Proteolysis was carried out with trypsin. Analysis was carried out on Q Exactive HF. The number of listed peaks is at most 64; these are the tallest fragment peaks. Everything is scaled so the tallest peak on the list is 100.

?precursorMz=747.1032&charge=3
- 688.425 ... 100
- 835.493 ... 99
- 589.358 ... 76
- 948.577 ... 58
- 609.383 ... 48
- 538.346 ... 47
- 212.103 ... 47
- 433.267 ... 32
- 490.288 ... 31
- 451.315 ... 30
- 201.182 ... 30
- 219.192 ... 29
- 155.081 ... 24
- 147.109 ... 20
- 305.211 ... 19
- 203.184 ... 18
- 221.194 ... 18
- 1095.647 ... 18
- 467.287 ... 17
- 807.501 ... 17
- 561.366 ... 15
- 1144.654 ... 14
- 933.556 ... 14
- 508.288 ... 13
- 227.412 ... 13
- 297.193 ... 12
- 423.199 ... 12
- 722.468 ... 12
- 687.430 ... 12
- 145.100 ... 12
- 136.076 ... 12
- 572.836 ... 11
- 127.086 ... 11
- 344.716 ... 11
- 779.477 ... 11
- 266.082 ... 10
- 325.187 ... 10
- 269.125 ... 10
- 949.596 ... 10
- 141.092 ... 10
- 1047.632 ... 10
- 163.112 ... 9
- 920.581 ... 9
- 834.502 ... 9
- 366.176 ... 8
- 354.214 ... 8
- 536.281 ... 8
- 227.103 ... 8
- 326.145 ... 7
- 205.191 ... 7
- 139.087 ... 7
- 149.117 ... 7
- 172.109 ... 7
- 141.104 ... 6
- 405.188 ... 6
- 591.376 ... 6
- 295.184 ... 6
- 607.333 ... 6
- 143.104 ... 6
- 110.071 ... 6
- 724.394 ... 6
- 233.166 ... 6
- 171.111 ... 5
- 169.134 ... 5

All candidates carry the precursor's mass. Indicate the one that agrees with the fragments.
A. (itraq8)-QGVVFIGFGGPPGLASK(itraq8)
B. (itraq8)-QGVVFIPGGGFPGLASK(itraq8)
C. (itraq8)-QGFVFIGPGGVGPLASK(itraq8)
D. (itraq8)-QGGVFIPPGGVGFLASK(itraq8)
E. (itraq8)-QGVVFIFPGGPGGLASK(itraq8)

The answer is E, (itraq8)-QGVVFIFPGGPGGLASK(itraq8).

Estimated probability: 0.99
Explained peaks:
688.425 → b(4)+
835.493 → b(5)+
589.358 → b(3)+
948.577 → b(6)+
609.383 → y(3)+
538.346 → y(2)+
212.103 → int. PGG
433.267 → b(1)+
490.288 → b(2)+
451.315 → y(1)+
155.081 → int. PG
305.211 → intact tag
1095.647 → b(7)+
467.287 → y(7)++
807.501 → a(5)+
561.366 → a(3)+
1144.654 → y(10)+
933.556 → y(7)+
423.199 → int. PGGPGG
722.468 → y(4)+
572.836 → y(10)++
127.086 → int. PG-CO
325.187 → int. PGGL
269.125 → int. GGPG
920.581 → a(6)+
366.176 → int. PGGPG
591.376 → y(3)-H2O+
171.111 → int. GL